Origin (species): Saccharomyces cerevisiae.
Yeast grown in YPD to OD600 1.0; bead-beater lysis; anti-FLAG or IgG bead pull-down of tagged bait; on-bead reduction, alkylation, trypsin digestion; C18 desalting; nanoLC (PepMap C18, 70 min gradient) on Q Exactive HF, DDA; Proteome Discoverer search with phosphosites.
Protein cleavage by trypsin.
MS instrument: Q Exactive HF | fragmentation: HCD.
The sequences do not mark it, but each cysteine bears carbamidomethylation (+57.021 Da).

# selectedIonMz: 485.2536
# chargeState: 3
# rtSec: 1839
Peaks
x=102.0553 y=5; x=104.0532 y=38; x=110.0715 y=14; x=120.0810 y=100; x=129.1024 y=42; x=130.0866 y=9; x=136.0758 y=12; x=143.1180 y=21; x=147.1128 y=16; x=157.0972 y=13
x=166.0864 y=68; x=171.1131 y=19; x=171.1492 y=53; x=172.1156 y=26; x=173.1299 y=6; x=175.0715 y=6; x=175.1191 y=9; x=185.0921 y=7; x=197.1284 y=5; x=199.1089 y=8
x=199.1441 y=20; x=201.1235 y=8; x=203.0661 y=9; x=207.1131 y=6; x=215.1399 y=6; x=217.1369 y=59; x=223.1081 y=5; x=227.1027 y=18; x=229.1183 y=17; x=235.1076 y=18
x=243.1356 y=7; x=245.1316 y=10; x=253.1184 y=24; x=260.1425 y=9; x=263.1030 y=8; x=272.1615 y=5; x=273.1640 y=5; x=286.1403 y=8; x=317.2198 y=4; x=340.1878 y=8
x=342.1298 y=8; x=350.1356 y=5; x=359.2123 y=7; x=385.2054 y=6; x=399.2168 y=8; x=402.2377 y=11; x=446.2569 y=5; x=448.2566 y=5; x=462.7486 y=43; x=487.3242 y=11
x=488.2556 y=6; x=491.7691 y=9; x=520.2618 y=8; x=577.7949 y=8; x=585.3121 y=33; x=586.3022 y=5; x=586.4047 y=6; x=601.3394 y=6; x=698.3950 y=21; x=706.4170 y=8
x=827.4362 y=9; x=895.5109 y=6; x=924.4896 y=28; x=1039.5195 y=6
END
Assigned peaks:
y1 +R: 175.1191
y5: 585.3121
y6 +I: 698.3950
y7 +E: 827.4362
y8 +P: 924.4896
y8^2: 462.7486
y9 +D: 1039.5195
y9^2: 520.2618
b2 +ML: 245.1316
a2: 217.1369
internal GLD: 286.1403
internal PEI: 340.1878
internal DPE: 342.1298
E immonium: 102.0553
M immonium: 104.0532
H immonium: 110.0715
Sequence: MLGLDPEIVSHSR
Certainty: 99%
Lower-ranked matches: none
Share of listed intensity explained: 31%
Protein's organism: Saccharomyces cerevisiae
Specificity: one end was not made by the enzyme